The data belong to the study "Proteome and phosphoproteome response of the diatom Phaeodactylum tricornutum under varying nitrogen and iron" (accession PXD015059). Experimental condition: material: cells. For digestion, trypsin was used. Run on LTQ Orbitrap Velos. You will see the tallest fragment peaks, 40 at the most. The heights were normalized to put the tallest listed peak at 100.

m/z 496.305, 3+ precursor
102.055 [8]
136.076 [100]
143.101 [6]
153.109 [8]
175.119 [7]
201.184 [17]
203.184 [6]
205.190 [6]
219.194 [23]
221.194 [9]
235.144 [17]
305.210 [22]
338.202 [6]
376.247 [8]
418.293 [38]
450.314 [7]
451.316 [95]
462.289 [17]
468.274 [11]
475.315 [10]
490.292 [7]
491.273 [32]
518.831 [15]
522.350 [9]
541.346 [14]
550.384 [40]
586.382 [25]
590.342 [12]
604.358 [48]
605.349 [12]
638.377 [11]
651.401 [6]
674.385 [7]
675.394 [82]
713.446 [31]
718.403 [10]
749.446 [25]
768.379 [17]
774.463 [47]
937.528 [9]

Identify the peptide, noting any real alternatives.
(itraq8)-ADLAVYVK(itraq8)
Confidence: 99%

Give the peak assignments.
imm(Y) = 136.076; intact tag = 305.210; b1 = 376.247; y1 = 451.316; b2 = 491.273; y2 = 550.384; b3 = 604.358; b4 = 675.394; y3 = 713.446; b5 = 774.463; b6 = 937.528